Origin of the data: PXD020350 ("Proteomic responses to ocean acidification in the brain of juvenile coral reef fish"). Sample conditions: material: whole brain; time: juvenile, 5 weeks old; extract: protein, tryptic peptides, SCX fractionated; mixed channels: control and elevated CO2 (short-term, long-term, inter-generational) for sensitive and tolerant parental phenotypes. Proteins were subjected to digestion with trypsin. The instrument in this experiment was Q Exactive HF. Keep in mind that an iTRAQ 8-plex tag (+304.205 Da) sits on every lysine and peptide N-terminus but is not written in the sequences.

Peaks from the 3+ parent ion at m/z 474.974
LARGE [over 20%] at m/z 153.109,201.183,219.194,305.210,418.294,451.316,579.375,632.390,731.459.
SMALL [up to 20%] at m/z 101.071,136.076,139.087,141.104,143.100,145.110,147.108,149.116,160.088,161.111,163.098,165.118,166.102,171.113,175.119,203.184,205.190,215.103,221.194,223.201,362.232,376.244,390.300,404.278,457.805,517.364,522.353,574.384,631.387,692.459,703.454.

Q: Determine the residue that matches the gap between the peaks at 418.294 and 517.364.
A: The gap amounts to 99.070; the matching residue is valine (V) at residue mass 99.068.

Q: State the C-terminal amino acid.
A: Lysine, symbol K.

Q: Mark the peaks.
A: 632.390 -> b3; 418.294 -> b1; 451.316 -> y1; 579.375 -> y3; 731.459 -> b4; 305.210 -> whole tag; 517.364 -> b2; 522.353 -> y2; 215.103 -> int. VD; 390.300 -> a1; 692.459 -> y4; 171.113 -> int. LG

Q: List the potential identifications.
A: IVDVLGAK
Conf.: firm, 99%